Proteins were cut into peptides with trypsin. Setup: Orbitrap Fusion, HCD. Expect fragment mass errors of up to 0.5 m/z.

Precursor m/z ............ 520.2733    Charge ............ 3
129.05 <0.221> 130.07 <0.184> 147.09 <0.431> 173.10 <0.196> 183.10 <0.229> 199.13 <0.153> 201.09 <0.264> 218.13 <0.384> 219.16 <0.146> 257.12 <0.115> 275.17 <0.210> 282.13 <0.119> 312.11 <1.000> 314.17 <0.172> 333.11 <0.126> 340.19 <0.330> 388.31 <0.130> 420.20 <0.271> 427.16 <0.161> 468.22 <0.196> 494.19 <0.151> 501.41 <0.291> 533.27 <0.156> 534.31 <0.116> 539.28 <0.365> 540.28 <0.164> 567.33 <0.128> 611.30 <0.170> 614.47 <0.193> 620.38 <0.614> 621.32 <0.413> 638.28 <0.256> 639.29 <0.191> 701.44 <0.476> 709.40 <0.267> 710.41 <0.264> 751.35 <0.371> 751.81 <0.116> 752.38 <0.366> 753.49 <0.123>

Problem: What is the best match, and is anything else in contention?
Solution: APIEGAVAVMSLSDAK
How sure: near certain, 99%
Other contenders: nothing close

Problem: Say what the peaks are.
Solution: 147.09 [y1], 218.13 [y2], 333.11 [y3], 420.20 [y4], 533.27 [y5], 620.38 [y6], 751.35 [y7], 282.13 [b3], 468.22 [b5], 539.28 [b6], 638.28 [b7], 709.40 [b8], 129.05 [y1-H2O], 201.09 [y2-NH3], 540.28 [b6 M+1]

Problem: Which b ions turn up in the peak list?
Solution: b3, b5, b6, b7 and b8.

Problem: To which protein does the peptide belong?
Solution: 4-hydroxy-3-methylbut-2-en-1-yl diphosphate synthase (ferredoxin), chloroplastic (AB1Y20_000361, A0AB34K8B9), residues 485 to 500.

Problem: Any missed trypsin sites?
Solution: None.